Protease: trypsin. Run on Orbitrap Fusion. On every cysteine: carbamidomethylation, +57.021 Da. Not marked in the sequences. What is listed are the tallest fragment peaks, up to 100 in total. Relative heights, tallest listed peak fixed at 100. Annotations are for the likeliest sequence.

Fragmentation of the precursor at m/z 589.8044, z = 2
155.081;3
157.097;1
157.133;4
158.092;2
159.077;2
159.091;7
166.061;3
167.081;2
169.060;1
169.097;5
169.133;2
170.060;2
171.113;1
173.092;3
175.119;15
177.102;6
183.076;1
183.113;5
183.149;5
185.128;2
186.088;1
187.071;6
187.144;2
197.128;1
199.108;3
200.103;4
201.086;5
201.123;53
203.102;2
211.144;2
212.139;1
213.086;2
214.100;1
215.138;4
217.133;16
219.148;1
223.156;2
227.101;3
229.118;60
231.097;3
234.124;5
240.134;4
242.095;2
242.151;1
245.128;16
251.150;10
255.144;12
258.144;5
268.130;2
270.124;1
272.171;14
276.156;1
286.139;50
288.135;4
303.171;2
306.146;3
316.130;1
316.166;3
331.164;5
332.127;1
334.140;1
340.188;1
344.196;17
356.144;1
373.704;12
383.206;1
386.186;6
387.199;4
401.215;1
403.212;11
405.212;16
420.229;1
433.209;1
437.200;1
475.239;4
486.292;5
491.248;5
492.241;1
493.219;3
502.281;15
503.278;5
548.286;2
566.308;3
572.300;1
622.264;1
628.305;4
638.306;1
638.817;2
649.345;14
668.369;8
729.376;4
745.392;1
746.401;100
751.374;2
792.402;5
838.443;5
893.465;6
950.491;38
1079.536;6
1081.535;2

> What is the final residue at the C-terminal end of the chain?
R (arginine).

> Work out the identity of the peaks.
{"175.119": "y1 +R", "272.171": "y2 +P", "403.212": "y3 +M", "502.281": "y4 +V", "649.345": "y5 +F", "746.401": "y6 +P", "373.704": "y6²⁺", "893.465": "y7 +F", "950.491": "y8 +G", "1079.536": "y9 +E", "229.118": "b2 +VE", "286.139": "b3 +G", "433.209": "b4 +F", "158.092": "y1-NH3", "255.144": "y2-NH3", "386.186": "y3-NH3", "729.376": "y6-NH3", "268.130": "b3-H2O", "201.123": "a2", "258.144": "a3", "405.212": "a4", "159.077": "internal EG-CO", "169.060": "internal EG-H2O", "187.071": "internal EG", "217.133": "internal FP-CO", "245.128": "internal FP", "316.130": "internal EGF-H2O", "334.140": "internal EGF", "344.196": "internal PFV", "475.239": "internal PFVM"}

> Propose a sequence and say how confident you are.
VEGFPFVMPR, probability 99%

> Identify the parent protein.
Glycosyl transferase family 2 (SPO1016, Q5LUN7, Ruegeria pomeroyi), residues 213 to 222.

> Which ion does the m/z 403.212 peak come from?
m/z 403.212, ion y3, the last 3 residues (MPR), charge 1+.

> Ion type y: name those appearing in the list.
y1, y2, y3, y4, y5, y6, y7, y8 and y9.

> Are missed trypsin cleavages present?
Missed cleavages: none.